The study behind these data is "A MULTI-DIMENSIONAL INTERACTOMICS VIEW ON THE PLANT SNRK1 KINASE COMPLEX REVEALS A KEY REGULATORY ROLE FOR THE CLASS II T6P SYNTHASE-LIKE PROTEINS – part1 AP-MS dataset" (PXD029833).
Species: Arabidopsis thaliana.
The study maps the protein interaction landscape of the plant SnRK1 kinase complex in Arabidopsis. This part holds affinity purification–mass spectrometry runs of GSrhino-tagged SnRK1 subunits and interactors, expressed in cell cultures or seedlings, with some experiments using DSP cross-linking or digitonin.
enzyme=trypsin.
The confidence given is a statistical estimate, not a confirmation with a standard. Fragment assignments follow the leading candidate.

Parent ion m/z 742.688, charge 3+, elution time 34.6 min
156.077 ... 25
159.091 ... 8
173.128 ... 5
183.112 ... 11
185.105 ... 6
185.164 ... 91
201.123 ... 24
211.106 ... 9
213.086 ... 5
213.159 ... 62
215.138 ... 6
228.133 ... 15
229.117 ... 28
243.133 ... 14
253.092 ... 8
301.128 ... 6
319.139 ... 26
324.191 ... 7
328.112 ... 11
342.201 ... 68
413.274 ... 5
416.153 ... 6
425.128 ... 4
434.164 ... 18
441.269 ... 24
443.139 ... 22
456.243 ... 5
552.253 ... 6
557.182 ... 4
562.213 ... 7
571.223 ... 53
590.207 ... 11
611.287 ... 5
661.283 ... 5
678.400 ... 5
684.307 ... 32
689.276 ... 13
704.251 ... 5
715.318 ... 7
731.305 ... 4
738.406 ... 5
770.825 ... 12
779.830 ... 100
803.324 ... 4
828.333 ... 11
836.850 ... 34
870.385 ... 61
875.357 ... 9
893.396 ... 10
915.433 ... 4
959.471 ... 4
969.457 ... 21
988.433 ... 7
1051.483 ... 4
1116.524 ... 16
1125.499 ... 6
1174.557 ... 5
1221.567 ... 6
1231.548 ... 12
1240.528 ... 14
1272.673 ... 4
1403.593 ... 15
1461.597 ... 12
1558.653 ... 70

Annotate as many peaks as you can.
156.077: y1 +H; 319.139: y2 +Y; 434.164: y3 +D; 571.223: y4 +H; 684.307: y5 +I; 870.385: y6 +W; 969.457: y7 +V; 1116.524: y8 +F; 1231.548: y9 +D; 1461.597: y11 +DD; 731.305: y11^2; 1558.653: y12 +P; 779.830: y12^2; 836.850: y13^2 +N; 893.396: y14^2 +I; 213.159: b2 +VI; 342.201: b3 +E; 441.269: b4 +V; 301.128: y2-H2O; 416.153: y3-H2O; 770.825: y12-H2O^2; 828.333: y13-NH3^2; 324.191: b3-H2O; 185.164: a2; 413.274: a4; 201.123: internal-EV-CO; 211.106: internal-EV-H2O; 213.086: internal-PD; 215.138: internal-IE-CO; 228.133: internal-IN; 229.117: internal-EV; 243.133: internal-IE; 253.092: internal-HD; 328.112: internal-PDD; 443.139: internal-PDDD; 456.243: internal-EVIN; 552.253: internal-WIHD; 590.207: internal-PDDDF; 689.276: internal-PDDDFV; 159.091: imm. W

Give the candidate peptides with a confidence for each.
1. VIEVINPDDDFVWIHDYH, probability 0.99

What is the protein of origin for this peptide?
Probable alpha,alpha-trehalose-phosphate synthase [UDP-forming] 7 (TPS7, Q9LMI0), residues 189 to 206.